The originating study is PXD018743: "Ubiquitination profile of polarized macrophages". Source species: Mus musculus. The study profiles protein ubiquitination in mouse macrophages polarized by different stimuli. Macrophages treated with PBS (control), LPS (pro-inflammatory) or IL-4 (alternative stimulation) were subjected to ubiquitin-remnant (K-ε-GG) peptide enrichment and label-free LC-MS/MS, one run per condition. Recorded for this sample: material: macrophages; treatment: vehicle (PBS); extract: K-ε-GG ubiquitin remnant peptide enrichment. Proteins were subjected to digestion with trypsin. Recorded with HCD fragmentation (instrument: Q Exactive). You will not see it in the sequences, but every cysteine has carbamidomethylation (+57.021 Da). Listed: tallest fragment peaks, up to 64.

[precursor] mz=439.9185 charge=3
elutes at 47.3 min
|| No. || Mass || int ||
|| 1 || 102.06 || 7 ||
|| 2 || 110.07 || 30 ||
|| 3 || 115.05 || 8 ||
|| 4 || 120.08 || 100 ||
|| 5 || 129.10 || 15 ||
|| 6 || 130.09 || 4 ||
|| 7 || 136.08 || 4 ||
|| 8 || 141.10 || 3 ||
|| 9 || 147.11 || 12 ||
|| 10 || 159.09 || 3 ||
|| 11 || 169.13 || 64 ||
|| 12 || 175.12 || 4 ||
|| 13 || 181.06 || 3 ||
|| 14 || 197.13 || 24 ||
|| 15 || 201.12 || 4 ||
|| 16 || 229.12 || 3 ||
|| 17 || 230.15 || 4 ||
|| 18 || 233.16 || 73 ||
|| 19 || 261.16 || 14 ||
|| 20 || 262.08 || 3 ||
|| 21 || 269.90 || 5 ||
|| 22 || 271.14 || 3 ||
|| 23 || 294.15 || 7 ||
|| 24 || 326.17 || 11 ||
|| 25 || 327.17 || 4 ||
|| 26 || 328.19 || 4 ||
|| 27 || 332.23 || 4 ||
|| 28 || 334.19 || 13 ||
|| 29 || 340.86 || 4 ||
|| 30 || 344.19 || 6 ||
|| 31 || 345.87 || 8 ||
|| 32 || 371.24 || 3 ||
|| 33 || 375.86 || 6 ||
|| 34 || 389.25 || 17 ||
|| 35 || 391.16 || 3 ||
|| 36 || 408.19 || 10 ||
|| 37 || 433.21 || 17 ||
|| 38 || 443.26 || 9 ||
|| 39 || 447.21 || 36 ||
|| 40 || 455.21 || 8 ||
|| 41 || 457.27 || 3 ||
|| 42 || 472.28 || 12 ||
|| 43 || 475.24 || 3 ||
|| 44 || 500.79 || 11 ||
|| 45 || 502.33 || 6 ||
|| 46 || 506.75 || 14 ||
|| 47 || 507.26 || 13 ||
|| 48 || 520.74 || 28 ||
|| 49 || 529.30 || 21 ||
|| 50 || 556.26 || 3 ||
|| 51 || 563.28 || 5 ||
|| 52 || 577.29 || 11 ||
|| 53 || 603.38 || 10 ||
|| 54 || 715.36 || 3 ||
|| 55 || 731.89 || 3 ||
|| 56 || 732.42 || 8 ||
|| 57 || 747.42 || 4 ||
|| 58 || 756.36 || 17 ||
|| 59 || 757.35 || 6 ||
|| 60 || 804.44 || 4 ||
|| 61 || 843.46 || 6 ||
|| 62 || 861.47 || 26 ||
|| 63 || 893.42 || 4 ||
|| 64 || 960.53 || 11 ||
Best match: FLPVEETLK(+114.04)K
P(correct): 99%
Lower-ranked matches: none
Chemical formula: C61H100N14O18
Theoretical neutral mass: 1316.7340 Da
Intensity explained: 46%
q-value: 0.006
Species: Mus musculus
Peptide ends: one end was not made by the enzyme
Fragment ions:
imm. E	102.06
imm. F	120.08
y1-H2O	129.10
y1-NH3	130.09
y1	147.11
a2	233.16
b2	261.16
internal-PVE	326.17
y2-H2O	371.24
y2	389.25
internal-PVEE	455.21
b4	457.27
y3	502.33
y8^2+	529.30
internal-PVEET	556.26
y4	603.38
b6	715.36
y5	732.42
y6-H2O	843.46
y6	861.47
y7	960.53